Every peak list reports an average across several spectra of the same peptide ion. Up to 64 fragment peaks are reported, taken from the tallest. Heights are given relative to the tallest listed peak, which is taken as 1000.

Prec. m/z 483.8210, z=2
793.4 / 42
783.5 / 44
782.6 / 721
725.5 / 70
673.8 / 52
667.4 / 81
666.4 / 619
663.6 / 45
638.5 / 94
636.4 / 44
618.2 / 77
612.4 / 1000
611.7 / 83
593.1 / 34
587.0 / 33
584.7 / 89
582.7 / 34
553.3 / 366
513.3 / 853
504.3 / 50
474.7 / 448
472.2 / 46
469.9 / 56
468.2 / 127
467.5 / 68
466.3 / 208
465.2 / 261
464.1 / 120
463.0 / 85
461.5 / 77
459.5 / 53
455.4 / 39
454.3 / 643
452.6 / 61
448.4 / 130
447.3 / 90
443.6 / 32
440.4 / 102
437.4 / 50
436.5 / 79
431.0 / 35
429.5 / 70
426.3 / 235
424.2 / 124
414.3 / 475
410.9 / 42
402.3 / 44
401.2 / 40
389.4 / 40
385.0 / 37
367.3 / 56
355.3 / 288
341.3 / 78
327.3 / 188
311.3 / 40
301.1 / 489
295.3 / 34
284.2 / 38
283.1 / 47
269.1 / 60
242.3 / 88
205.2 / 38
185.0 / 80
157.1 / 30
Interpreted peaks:
- a2, 157.1
- b2, 185.0
- b3, 242.3
- y3, 301.1
- a4, 327.3
- b4, 355.3
- y4, 414.3
- a5, 426.3
- y9++, 448.4
- b5, 454.3
- b5 13C, 455.4
- parent-H2O++, 474.7
- y5, 513.3
- b6, 553.3
- y6, 612.4
- a7, 638.5
- b7, 666.4
- b7 13C, 667.4
- y7, 725.5
- y8, 782.6
- y8 13C, 783.5
What it could be:
* ALGLVVIPGK (confidence 99%)
Cleavages seen: 7 of 9 | Species: Schizosaccharomyces pombe | Order not fixed by the main ion series: P8-K10

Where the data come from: The specimen is from Schizosaccharomyces pombe. Note that fragmentation was by CID. Fragments were measured at unit resolution, so match them within 0.5 m/z.